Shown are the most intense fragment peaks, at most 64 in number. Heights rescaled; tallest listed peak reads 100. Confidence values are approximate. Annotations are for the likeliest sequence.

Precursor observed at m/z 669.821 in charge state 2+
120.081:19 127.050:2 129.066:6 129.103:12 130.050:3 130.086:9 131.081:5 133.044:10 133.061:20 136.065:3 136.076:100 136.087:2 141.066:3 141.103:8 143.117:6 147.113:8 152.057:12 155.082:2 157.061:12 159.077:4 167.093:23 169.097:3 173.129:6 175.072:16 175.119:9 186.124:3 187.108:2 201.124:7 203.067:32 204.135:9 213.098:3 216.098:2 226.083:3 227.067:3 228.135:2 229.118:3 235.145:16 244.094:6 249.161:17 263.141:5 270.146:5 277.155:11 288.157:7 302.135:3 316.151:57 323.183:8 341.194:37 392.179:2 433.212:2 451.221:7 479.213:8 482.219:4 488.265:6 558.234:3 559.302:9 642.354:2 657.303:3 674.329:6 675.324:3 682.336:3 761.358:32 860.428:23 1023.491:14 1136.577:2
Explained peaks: imm F at 120.081, y1-18 at 129.103, y1-17 at 130.086, imm Y at 136.076, y1 at 147.113, int(VS-18) at 169.097, a2 at 175.072, int(VS) at 187.108, int(DL-28) at 201.124, b2 at 203.067, int(DL) at 229.118, int(YV-28) at 235.145, int(LY-28) at 249.161, int(YV) at 263.141, int(LY) at 277.155, a3 at 288.157, int(VSD) at 302.135, b3 at 316.151, y2-18 at 323.183, y2 at 341.194, int(DLY) at 392.179, a4 at 451.221, b4 at 479.213, y3 at 488.265, y4 at 559.302, y5-17 at 657.303, y5 at 674.329, y6 at 761.358, y7 at 860.428, y8 at 1023.491, y9 at 1136.577
Proposed sequence: SDLYVSDAFH[Carbamidomethyl]K (prob. 70%) or none of these (prob. 30%)

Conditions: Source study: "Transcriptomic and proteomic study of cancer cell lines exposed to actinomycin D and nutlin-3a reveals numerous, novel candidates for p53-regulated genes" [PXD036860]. Species: Homo sapiens. The study searches for new candidate p53-regulated genes using cancer cell lines exposed to p53-activating agents. For proteomics, A549 cells were left untreated or treated with actinomycin D plus nutlin-3a, and both cell lysates and conditioned serum-free medium (secretome) were analysed by label-free LC-MS/MS in triplicate. Conditions of this sample: strain: A549; time: 48 h; medium: DMEM + 10% FBS 24 h, then serum-free DMEM 24 h. The proteins had been digested by trypsin. Recorded with HCD fragmentation (instrument: Q Exactive).